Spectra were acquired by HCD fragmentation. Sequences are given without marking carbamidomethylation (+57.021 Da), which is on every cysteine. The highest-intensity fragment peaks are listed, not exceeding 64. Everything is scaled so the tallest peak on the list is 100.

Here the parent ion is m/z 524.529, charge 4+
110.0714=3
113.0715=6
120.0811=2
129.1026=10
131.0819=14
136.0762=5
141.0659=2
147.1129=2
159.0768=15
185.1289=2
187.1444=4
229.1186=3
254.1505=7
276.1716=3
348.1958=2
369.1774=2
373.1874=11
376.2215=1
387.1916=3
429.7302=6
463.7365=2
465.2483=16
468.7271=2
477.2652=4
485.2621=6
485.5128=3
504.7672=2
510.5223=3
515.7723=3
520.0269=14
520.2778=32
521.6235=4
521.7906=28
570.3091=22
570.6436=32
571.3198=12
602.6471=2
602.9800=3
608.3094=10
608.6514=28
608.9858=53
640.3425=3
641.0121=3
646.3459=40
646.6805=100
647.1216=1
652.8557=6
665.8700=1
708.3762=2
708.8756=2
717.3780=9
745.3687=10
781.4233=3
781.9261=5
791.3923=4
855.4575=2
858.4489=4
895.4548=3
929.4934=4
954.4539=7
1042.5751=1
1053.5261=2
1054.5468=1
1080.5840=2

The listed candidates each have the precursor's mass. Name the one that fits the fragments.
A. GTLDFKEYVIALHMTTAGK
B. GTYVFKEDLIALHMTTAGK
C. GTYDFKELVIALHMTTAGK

A
b and y ions with a match: 25 for A, 16 for B and 18 for C.

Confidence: secure, 99%
Fragment annotation: 147.1129: y1; 376.2215: y4; 477.2652: y5; 608.3094: y6; 745.3687: y7; 373.1874: y7(2+); 858.4489: y8; 429.7302: y8(2+); 929.4934: y9; 465.2483: y9(2+); 1042.5751: y10; 521.7906: y10(2+); 348.1958: y10(3+); 571.3198: y11(2+); 652.8557: y12(2+); 717.3780: y13(2+); 781.4233: y14(2+); 570.3091: y15(3+); 608.6514: y16(3+); 646.3459: y17(3+); 159.0768: b2; 387.1916: b4; 791.3923: b7; 954.4539: b8; 1053.5261: b9; 129.1026: y1-18; 708.3762: y13-18(2+); 141.0659: b2-18; 254.1505: b3-18; 369.1774: b4-18; 468.7271: b8-18(2+); 131.0819: a2; 520.0269: prec-18(4+); 520.2778: prec-17(4+); 185.1289: IA internal; 229.1186: LD internal; 276.1716: FK internal; 110.0714: imm H; 120.0811: imm F; 136.0762: imm Y; 570.6436: y15(3+) 13C; 608.9858: y16(3+) 13C; 708.8756: y13-18(2+) 13C; 781.9261: y14(2+) 13C